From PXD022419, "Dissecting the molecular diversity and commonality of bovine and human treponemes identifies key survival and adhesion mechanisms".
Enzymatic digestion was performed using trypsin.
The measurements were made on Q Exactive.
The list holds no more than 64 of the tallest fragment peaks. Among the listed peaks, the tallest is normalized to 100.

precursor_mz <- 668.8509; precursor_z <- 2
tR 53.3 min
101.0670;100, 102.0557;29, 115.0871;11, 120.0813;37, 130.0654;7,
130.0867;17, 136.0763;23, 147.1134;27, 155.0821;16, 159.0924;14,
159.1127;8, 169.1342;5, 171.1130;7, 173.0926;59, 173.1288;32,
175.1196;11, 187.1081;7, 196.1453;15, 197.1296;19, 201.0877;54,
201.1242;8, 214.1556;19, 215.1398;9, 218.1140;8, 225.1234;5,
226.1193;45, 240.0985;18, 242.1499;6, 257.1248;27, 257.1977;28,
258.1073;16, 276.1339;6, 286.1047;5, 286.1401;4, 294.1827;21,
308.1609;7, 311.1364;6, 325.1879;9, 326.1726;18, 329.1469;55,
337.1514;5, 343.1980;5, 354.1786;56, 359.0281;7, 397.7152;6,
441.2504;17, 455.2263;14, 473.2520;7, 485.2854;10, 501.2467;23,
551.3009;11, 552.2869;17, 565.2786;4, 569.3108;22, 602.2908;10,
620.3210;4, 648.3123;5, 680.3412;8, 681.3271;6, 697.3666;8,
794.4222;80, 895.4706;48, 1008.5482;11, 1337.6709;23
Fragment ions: y1 +K at 147.1134; y2 +F at 294.1827; y3 +F at 441.2504; y4 +Q at 569.3108; y5 +Q at 697.3666; y6 +P at 794.4222; y6++ at 397.7152; y7 +T at 895.4706; y8 +I at 1008.5482; b2 +AE at 201.0877; b3 +Q at 329.1469; y1-NH3 at 130.0867; y4-H2O at 551.3009; y4-NH3 at 552.2869; y5-NH3 at 680.3412; b3-H2O at 311.1364; a2 at 173.0926; internal IT-H2O at 197.1296; internal QI-CO at 214.1556; internal IT at 215.1398; internal PQ at 226.1193; internal EQ-H2O at 240.0985; internal QI at 242.1499; internal QQ at 257.1248; internal EQ at 258.1073; internal QF at 276.1339; internal QIT-H2O at 325.1879; internal QIT at 343.1980; internal PQQ at 354.1786; internal TPQQ at 455.2263; internal PQQF at 501.2467; internal PQQFF at 648.3123; immonium E at 102.0557; immonium F at 120.0813
Candidate: AEQITPQQFFK (confident)
Modifications: none
Chemical formula: C62H93N15O18
Explained intensity: 66%
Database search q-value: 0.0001
Protein match: Aminopeptidase (HMPREF9195_01601, A0AA87NSB9)
Position in protein: 238-248
Observed mass: 1335.687 Da